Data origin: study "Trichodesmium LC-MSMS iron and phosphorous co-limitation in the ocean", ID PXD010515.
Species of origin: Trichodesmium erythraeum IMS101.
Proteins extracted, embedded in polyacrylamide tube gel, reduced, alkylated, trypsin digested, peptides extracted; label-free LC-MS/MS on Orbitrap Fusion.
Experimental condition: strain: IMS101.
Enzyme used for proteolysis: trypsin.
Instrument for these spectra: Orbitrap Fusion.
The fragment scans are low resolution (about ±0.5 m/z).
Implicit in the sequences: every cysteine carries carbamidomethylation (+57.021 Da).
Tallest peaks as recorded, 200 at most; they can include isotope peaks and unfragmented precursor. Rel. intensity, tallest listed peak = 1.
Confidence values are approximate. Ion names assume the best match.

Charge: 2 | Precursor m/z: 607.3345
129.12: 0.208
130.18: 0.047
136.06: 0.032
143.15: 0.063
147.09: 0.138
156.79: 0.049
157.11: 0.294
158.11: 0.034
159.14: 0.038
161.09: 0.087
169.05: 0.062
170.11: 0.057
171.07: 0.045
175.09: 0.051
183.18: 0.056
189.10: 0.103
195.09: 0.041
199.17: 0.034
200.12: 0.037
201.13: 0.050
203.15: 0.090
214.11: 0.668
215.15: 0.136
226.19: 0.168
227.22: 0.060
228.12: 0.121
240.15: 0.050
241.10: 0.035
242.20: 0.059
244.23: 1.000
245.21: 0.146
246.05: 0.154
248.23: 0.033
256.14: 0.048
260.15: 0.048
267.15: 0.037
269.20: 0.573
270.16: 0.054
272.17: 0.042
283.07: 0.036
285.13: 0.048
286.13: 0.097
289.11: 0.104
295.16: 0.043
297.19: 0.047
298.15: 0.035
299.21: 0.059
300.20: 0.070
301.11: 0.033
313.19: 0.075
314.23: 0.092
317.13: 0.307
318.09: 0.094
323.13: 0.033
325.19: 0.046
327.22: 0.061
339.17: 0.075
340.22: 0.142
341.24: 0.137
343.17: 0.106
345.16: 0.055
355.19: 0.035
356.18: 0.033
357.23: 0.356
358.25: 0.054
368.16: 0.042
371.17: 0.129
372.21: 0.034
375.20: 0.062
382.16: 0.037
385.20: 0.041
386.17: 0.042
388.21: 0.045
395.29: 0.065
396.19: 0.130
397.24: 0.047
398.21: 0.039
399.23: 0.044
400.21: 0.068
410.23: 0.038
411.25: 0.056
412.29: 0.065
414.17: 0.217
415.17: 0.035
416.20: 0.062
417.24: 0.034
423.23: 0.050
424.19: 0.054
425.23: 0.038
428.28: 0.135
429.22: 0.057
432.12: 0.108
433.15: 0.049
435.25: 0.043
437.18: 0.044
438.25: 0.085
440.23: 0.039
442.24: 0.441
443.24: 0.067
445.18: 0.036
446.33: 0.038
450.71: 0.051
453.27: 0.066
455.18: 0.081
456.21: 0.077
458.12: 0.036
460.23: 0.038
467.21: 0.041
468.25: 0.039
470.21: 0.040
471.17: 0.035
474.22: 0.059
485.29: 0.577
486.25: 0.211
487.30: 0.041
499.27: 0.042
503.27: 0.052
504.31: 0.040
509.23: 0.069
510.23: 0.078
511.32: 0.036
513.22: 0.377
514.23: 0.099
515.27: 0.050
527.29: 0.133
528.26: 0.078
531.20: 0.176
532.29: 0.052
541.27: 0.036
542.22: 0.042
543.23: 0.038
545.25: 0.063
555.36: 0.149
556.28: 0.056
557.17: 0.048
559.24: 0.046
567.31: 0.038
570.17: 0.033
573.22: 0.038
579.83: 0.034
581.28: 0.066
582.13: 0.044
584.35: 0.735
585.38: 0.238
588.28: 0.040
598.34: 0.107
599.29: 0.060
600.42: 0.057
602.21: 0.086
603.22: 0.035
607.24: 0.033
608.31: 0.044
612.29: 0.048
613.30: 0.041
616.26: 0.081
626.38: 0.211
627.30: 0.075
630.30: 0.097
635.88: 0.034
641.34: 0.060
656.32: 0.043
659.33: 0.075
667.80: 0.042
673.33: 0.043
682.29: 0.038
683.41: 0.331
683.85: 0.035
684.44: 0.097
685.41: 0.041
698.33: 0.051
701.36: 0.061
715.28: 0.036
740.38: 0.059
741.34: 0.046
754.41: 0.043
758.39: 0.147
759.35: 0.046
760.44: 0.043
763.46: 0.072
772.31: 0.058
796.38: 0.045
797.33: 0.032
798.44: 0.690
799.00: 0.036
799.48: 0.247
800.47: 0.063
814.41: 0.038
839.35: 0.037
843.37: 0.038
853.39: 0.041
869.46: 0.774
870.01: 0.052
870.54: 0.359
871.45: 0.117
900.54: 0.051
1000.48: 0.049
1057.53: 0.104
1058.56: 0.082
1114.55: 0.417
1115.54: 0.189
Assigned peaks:
147.09  y1
244.23  y2
357.23  y3
428.28  y4
485.29  y5
584.35  y6
683.41  y7
798.44  y8
869.46  y9
1057.53  y11
1114.55  y12
157.11  b2
214.11  b3
345.16  b4
416.20  b5
531.20  b6
630.30  b7
226.19  y2-18
340.22  y3-17
513.22  b6-18
612.29  b7-18
839.35  b10-18
317.13  a4
388.21  a5
758.39  a9
129.12  a2 or y1-18
598.34  prec-18(2+)
358.25  y3 13C
486.25  y5 13C
514.23  b6-18 13C
532.29  b6 13C
585.38  y6 13C
1058.56  y11 13C
1115.54  y12 13C
Possible sequences:
* VGGMADVVGALPK: 99%
Precursor mass error: +0.7 ppm | Matched intensity: 45% | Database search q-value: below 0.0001 | Taxon: Trichodesmium erythraeum | Stretches of unproven order: none